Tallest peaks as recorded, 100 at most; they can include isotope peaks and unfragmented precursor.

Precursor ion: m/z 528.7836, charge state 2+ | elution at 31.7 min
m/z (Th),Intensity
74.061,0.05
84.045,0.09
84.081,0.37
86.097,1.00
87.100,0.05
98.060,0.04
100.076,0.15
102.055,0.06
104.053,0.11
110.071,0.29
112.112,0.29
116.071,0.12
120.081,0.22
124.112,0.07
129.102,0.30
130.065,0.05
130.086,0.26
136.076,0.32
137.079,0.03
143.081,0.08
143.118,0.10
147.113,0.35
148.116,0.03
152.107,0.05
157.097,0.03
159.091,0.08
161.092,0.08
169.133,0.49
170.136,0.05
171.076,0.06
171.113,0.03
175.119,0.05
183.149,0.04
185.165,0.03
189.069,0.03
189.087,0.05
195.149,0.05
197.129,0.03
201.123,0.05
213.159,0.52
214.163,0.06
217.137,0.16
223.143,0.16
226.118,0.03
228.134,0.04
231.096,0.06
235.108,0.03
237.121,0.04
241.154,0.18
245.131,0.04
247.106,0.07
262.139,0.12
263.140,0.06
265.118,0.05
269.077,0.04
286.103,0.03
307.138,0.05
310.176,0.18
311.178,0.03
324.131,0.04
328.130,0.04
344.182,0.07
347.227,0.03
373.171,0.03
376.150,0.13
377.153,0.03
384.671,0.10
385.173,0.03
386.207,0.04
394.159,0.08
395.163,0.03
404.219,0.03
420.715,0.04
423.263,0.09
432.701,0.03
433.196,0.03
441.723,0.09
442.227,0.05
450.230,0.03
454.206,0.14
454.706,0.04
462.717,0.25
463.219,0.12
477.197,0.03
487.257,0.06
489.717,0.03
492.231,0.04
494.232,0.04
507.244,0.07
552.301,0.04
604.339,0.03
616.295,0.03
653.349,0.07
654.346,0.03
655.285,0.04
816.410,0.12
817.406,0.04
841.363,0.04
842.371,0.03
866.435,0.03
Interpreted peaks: y1+ +K 147.11; y2+ +Y 310.18; y3+ +L 423.26; y4+ +E 552.30; y5+ +T 653.35; y6+ +Y 816.41; b2+ +[Delta:H(2)C(2)]-IT 241.15; b3+ +Y 404.22; y1-H2O+ 129.10; y1-NH3+ 130.09; y7-H2O++ 450.23; b2-H2O+ 223.14; b3-H2O+ 386.21; b4-H2O+ 487.26; b5-H2O+ 616.30; a1+ 112.11; a2+ 213.16; int. TEL 344.18; int. YTE-H2O 376.15; int. YTE 394.16; int. YTEL 507.24; imm T 74.06; imm E-H2O 84.05; imm K-NH3 84.08; imm L/I 86.10; imm E 102.06; imm Y 136.08; imm L/I iso1 87.10; imm Y iso1 137.08; y1+ iso1 148.12; a2+ iso1 214.16; y2+ iso1 311.18; int. YTE-H2O iso1 377.15; int. YTE iso1 395.16; y6+ iso1 817.41
Likeliest peptide: [Delta:H(2)C(2)]-ITYTELYK
P(correct): 0.90
Modified residues: an acetaldehyde adduct on the N-terminus; Mass error: -1.2 ppm; Matched intensity: 53%; Bonds covered: 6 of 7; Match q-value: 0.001; Precursor neutral mass: 1055.553 Da; Order not shown by the fragments: I1-T2

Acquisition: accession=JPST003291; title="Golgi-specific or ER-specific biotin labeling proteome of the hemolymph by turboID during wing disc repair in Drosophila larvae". Sample origin: Drosophila melanogaster. Conditions of this sample: material: larval hemolymph; genotype: fat body Mgat2-V5-TurboID (Golgi-targeted); treatment: wing disc ablation. The digest was prepared with trypsin. The instrument was Q Exactive, and the fragmentation method was HCD.